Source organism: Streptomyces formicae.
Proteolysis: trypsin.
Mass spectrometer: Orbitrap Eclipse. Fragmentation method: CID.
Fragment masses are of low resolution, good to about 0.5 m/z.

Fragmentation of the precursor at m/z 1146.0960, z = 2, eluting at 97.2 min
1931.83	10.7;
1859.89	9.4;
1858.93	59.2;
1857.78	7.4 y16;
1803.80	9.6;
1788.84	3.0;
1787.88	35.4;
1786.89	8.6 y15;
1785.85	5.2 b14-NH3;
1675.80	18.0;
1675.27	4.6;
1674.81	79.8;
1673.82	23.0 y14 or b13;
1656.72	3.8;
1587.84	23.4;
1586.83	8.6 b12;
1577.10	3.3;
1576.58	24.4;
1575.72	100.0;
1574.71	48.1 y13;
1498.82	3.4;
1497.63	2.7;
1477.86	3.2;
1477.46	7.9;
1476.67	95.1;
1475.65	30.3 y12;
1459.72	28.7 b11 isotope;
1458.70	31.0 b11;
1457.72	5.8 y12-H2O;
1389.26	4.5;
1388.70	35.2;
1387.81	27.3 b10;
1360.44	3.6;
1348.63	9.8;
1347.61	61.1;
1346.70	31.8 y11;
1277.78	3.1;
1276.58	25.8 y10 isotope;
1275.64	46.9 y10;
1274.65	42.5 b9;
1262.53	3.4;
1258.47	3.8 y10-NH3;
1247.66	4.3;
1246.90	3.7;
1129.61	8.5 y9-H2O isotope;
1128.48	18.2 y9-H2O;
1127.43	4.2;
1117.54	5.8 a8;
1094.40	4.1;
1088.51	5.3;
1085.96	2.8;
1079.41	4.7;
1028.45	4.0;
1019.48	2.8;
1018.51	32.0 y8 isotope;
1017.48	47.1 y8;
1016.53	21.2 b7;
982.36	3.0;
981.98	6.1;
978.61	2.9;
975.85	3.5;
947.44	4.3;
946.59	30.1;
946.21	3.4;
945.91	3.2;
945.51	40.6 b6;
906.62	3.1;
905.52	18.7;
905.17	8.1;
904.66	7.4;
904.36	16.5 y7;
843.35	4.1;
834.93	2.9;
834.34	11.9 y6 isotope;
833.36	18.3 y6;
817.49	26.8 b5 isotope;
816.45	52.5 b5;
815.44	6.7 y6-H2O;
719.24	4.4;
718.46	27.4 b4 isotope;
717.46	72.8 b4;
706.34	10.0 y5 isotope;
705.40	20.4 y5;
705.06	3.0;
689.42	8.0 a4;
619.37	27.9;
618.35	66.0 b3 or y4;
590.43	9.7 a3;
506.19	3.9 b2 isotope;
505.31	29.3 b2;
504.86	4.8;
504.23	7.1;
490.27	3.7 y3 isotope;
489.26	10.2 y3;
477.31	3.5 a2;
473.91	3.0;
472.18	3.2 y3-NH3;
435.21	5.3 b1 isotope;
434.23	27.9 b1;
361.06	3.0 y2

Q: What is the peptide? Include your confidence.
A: [TMTpro]-EALVVEAEELAQSEQWR
Confidence in the match: 0.99

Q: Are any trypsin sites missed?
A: Missed sites: 0.

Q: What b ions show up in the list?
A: b1, b2, b4, b5, b6, b7, b9, b10, b11 and b12.